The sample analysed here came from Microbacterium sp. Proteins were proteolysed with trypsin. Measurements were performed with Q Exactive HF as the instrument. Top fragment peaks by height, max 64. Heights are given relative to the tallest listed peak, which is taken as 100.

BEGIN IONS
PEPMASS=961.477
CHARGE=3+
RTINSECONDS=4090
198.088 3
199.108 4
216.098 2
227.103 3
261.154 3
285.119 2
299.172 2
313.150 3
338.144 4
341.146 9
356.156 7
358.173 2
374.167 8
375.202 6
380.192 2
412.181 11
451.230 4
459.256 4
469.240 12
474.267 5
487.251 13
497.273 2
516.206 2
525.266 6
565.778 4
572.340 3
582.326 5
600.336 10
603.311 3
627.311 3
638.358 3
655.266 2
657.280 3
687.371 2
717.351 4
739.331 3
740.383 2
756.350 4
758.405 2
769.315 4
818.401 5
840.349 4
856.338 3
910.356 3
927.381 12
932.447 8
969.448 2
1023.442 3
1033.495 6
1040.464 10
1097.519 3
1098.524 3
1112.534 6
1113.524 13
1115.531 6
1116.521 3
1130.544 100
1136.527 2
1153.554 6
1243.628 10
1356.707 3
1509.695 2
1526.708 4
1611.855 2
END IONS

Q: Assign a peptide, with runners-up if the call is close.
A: GSASAIISANGGEPENALIPTNTNEVNGGK
Assignment confidence: 99%
Alternatives: n/a

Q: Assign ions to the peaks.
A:
- y3, 261.154
- y4, 375.202
- y5, 474.267
- y6, 603.311
- y7, 717.351
- y8, 818.401
- y9, 932.447
- y10, 1033.495
- y11, 1130.544
- y11^2+, 565.778
- y12, 1243.628
- y13, 1356.707
- y22^2+, 1098.524
- b3, 216.098
- b5, 374.167
- b6, 487.251
- b7, 600.336
- b8, 687.371
- b9, 758.405
- b13, 1115.531
- b17, 1526.708
- y4-17, 358.173
- y11-18, 1112.534
- y11-17, 1113.524
- b3-18, 198.088
- b4-18, 285.119
- b5-18, 356.156
- b6-18, 469.240
- b7-18, 582.326
- b13-18, 1097.519
- b17-17, 1509.695
- a6, 459.256
- a7, 572.340
- internal-PT, 199.108
- internal-EP, 227.103
- internal-NAL, 299.172
- internal-PTN, 313.150
- internal-PEN, 341.146
- internal-PENA, 412.181
- internal-PENAL, 525.266
- internal-PTNTNE, 657.280

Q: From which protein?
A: ABC transporter substrate-binding protein (MLI01_17770, A0A4Y4B843, Microbacterium maritypicum), residues 37 to 66.

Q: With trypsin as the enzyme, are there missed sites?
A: Zero.